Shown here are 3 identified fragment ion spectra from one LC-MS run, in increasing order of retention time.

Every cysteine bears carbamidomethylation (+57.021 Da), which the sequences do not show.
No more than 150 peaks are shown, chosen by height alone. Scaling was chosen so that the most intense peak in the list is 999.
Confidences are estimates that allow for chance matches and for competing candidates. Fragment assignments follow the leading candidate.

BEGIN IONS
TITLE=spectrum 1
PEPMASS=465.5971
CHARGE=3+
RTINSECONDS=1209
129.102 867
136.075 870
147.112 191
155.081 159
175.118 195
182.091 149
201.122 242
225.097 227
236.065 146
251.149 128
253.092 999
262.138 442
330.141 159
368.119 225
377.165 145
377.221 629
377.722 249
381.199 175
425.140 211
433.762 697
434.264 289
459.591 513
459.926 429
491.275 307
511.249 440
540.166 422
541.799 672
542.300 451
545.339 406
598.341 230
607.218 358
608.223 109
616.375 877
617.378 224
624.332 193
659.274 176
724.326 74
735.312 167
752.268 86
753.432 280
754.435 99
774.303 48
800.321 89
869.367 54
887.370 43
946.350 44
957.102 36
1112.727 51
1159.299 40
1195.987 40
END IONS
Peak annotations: y5 (616.375) | y7(2+) (433.762) | y9(2+) (541.799) | y6(2+) (377.221) | p-H2O(3+) (459.591) | y9(2+)+i (542.300) | b5-H2O (511.249) | p-H2O(3+)+i (459.926) | y4 (545.339) | y8(2+) (491.275) | y7(2+)+i (434.264) | y6 (753.432) | y6(2+)+i (377.722) | y10(2+) (598.341) | y5+i (617.378) | y1 (175.118) | b6-H2O (624.332) | b7-H2O(2+) (381.199) | b2-H2O (182.091) | IH internal (251.149) | y6+i (754.435)
Best hit: QALTDIHALKER (99%)

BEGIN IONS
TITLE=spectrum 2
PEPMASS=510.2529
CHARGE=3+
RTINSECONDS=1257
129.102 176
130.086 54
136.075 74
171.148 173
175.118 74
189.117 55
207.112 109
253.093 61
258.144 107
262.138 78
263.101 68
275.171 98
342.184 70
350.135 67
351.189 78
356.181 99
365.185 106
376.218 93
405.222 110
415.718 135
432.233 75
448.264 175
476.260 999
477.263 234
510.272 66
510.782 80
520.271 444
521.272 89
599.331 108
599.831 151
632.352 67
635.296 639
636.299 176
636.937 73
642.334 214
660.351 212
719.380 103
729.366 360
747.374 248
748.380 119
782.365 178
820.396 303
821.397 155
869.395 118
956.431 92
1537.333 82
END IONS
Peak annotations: b4 (476.260) | y6 (635.296) | y5 (520.271) | b7-H2O (729.366) | b7 (747.374) | b4+i (477.263) | b6-H2O (642.334) | y7 (782.365) | y6+i (636.299) | y1-H2O (129.102) | a4 (448.264) | b7+i (748.380) | y8 (869.395) | b3 (405.222) | y2-NH3 (258.144) | b7-H2O(2+) (365.185) | a7 (719.380) | y2 (275.171) | y3 (376.218) | y9 (956.431) | y5+i (521.272) | FD internal (263.101) | SFD internal (350.135) | y1-NH3 (130.086)
Best hit: RFTAPSSFDGSTQK (99%)

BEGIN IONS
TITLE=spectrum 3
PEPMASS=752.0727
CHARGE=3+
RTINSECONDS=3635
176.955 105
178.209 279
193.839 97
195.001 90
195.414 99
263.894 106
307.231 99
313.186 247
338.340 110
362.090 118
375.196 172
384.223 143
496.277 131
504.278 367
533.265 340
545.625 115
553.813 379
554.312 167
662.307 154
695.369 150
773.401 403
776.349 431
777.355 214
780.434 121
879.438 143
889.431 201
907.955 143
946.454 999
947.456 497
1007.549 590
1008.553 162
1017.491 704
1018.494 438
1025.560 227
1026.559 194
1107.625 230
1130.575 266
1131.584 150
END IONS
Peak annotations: y10 (946.454) | y11 (1017.491) | b11-H2O (1007.549) | y10+i (947.456) | y11+i (1018.494) | y8 (776.349) | y6 (533.265) | y12 (1130.575) | b3 (313.186) | b11 (1025.560) | y8+i (777.355) | y9 (889.431) | b11+i (1026.559) | y4 (375.196) | b11-H2O+i (1008.553) | y7 (662.307) | y12+i (1131.584) | b4 (384.223)
Best hit: LAQAGAELGLTVIAGINESAGNGK (90%)

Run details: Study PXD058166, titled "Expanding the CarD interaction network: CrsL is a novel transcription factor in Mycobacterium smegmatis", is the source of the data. Material from Mycolicibacterium smegmatis was analysed. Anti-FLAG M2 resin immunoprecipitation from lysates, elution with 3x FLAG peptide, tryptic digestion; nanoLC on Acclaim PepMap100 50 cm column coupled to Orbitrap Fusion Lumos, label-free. The sample: material: cells; genotype: wild type (untagged); time: stationary phase (24 h); medium: Middlebrook 7H9 with 0.2% glycerol and 0.05% Tween 80; extract: anti-FLAG immunoprecipitation eluate. Cleavage enzyme: trypsin. Fragmentation was carried out by HCD, with Orbitrap Fusion Lumos as the instrument.